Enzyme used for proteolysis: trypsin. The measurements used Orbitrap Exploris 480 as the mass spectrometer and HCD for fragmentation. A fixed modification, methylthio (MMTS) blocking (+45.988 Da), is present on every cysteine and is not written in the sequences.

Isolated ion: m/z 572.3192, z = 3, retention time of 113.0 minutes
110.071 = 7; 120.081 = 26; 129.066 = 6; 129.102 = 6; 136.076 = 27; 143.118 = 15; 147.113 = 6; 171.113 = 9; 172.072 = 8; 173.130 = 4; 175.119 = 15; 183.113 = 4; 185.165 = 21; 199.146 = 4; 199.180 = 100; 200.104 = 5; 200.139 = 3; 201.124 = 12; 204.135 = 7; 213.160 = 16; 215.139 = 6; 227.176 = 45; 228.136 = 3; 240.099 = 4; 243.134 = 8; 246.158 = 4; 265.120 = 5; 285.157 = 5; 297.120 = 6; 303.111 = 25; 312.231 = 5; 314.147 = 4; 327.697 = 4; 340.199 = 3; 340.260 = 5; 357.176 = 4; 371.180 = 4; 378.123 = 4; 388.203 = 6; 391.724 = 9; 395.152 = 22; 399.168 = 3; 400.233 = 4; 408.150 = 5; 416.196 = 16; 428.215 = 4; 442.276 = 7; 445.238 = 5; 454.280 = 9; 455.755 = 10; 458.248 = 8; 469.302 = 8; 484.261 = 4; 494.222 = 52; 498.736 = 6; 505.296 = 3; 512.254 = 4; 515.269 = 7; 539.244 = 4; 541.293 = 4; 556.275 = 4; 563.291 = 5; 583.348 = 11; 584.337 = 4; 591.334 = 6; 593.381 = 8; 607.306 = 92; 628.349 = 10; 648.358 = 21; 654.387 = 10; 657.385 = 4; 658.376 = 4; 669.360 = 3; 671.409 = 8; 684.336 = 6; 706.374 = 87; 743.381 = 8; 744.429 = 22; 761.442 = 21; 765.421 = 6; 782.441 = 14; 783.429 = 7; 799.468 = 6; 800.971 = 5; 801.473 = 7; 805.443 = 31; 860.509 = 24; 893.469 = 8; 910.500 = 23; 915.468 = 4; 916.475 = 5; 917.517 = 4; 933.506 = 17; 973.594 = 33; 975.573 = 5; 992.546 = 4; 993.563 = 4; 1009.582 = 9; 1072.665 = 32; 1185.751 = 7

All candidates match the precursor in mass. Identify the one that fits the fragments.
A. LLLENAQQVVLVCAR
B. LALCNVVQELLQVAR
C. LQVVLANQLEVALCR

Select A (LLLENAQQVVLVCAR).

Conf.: confident, 99%
Labelled peaks:
175.119: y1
185.165: int(VL-CO)
199.146: int(VV)
199.180: a2
200.104: int(AQ)
200.139: int(QV-CO)
213.160: int(VL)
215.139: int(LE-CO)
227.176: b2
228.136: int(QV)
243.134: int(LE)
246.158: y2
312.231: int(VVL)
314.147: int(NAQ)
340.260: b3
357.176: int(LEN)
378.123: y3-NH3
395.152: y3
428.215: int(LENA)
469.302: b4
494.222: y4
583.348: b5
607.306: y5
654.387: b6
706.374: y6
765.421: b7-NH3
782.441: b7
805.443: y7
893.469: b8-NH3
910.500: b8
916.475: y8-NH3
933.506: y8
992.546: b9-NH3
Looks chimeric with: LLGNMIVIVLGHHLGK [z=3] - y1 147.113, y2 204.135, y4 454.280, y5 591.334, y6 648.358, y7 761.442, y8 860.509, y9 973.594, y10 1072.665, y11 1185.751